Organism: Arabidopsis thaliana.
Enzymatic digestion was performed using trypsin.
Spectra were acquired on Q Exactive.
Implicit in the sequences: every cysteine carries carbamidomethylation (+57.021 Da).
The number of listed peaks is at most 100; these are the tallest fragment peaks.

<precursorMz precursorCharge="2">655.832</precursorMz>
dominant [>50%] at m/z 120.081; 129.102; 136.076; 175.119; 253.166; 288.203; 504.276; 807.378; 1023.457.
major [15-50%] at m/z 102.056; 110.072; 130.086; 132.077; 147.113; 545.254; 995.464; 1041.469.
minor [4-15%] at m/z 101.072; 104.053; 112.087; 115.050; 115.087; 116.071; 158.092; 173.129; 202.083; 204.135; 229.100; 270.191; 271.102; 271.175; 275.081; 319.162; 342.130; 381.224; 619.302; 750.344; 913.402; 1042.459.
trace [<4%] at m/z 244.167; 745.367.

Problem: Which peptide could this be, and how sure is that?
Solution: LRQYMDSEIR
Match probability: 0.99

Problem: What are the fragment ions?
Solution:
101.072	immonium Q
102.056	immonium E
104.053	immonium M
112.087	immonium R-NH3
136.076	immonium Y
158.092	y1-NH3
175.119	y1
253.166	b2-NH3
270.191	b2
271.175	y2-NH3
288.203	y2
381.224	b3-NH3
504.276	y4
619.302	y5
750.344	y6
807.378	b6
913.402	y7
995.464	a8
1023.457	b8
1041.469	y8

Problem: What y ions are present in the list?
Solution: y1, y2, y4, y5, y6, y7 and y8.